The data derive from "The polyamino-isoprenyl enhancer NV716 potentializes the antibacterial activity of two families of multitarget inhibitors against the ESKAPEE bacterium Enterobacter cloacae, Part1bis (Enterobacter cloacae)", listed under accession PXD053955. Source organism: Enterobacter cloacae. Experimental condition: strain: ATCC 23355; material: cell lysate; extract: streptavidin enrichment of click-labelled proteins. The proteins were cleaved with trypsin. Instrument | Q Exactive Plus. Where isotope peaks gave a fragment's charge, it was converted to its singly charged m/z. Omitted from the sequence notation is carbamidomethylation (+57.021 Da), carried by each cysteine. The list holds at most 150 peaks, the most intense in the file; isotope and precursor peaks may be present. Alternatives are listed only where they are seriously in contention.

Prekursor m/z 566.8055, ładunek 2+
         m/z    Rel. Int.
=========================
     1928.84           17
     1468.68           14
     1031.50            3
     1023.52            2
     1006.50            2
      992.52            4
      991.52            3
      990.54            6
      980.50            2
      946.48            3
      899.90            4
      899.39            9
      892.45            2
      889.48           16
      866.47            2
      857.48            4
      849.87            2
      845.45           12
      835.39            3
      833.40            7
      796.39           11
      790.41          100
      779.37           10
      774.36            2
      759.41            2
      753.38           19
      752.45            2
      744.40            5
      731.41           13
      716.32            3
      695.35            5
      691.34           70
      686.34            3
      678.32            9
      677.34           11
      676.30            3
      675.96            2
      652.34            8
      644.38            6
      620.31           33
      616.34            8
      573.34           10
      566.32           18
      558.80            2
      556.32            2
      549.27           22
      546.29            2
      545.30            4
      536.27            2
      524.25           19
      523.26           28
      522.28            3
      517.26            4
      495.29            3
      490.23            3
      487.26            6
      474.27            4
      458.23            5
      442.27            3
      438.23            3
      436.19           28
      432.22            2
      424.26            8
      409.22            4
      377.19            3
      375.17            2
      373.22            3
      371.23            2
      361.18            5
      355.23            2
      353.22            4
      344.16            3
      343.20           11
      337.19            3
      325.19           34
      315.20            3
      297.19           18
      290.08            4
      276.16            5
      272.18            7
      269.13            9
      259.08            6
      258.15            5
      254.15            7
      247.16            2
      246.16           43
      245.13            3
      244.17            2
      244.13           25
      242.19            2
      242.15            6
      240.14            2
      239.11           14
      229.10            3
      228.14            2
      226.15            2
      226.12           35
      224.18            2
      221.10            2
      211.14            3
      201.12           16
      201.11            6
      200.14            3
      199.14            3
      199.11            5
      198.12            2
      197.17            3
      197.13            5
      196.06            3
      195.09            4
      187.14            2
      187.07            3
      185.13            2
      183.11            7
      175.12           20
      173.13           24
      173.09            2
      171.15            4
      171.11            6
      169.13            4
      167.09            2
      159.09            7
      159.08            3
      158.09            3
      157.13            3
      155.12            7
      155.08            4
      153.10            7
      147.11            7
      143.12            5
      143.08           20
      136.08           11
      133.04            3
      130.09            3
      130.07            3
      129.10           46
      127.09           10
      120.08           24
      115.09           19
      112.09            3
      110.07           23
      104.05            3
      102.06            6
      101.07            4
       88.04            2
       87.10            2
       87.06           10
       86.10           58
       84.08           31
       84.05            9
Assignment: AATVVAALCEK [0.99]
Formula: C48H85N13O16S
Precursor error: +0.6 ppm
Explained intensity: 52%
Backbone bonds with an ion: 9 of 10
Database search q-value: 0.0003
Organism: Enterobacter cloacae
Precursor neutral mass: 1131.596 Da
Assignments: 84.05 = imm E-H2O, 84.08 = imm K-NH3, 86.10 = imm L/I, 87.10 = imm L/I 13C, 102.06 = imm E, 115.09 = a2, 129.10 = y1-H2O, 130.09 = y1-NH3, 133.04 = imm C(cam), 143.08 = b2, 143.12 = int(VA-CO), 147.11 = y1, 155.08 = int(AT-H2O), 157.13 = int(AL-CO), 171.11 = int(VA), 171.15 = int(VV-CO), 173.09 = int(AT), 173.13 = int(TV-CO), 183.11 = int(TV-H2O), 185.13 = int(AL), 199.14 = int(VV), 201.12 = int(TV), 226.12 = b3-H2O, 242.15 = int(VAA), 244.13 = b3, 245.13 = b3 13C, 258.15 = y2-H2O, 276.16 = y2, 290.08 = int(CE), 315.20 = a4, 325.19 = b4-H2O, 343.20 = b4, 355.23 = int(VAAL), 371.23 = int(ATVV), 424.26 = b5-H2O, 436.19 = y3, 442.27 = b5, 487.26 = y9-NH3^2, 522.28 = y10-H2O^2, 549.27 = y4, 620.31 = y5, 691.34 = y6, 790.41 = y7, 889.48 = y8, 990.54 = y9